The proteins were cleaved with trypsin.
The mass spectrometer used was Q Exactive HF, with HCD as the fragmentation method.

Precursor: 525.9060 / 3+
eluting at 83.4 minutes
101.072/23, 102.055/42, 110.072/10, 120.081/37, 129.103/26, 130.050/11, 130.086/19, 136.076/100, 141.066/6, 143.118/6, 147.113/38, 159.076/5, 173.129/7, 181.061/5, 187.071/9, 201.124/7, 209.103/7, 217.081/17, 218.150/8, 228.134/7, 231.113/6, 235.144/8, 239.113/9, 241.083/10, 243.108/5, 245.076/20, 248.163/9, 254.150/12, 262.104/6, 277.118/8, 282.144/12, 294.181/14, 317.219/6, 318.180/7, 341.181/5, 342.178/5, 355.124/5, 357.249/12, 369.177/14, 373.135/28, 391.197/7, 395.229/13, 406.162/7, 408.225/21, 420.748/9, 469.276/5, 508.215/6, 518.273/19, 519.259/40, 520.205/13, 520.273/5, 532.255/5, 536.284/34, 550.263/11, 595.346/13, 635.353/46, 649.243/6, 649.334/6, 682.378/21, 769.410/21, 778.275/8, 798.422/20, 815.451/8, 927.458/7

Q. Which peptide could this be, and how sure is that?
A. DEQFEEYVQNFK
Estimated confidence: 99%
Also possible: nothing close

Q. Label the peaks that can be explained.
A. 147.113 = y1, 294.181 = y2, 408.225 = y3, 536.284 = y4, 635.353 = y5, 318.180 = y5(2+), 798.422 = y6, 927.458 = y7, 245.076 = b2, 373.135 = b3, 520.205 = b4, 649.243 = b5, 129.103 = y1-H2O, 130.086 = y1-NH3, 391.197 = y3-NH3, 518.273 = y4-H2O, 519.259 = y4-NH3, 355.124 = b3-H2O, 217.081 = a2, 228.134 = internal VQ, 243.108 = internal QN, 277.118 = internal FE, 342.178 = internal VQN, 406.162 = internal FEE, 101.072 = Imm-Q, 102.055 = Imm-E, 120.081 = Imm-F, 136.076 = Imm-Y
Another precursor seems to contribute: HTPDVVLDTLEPLK (3+, m/z 526.29): 239.113 = b2, 357.249 = y3, 550.263 = b5, 649.334 = b6, 815.451 = y7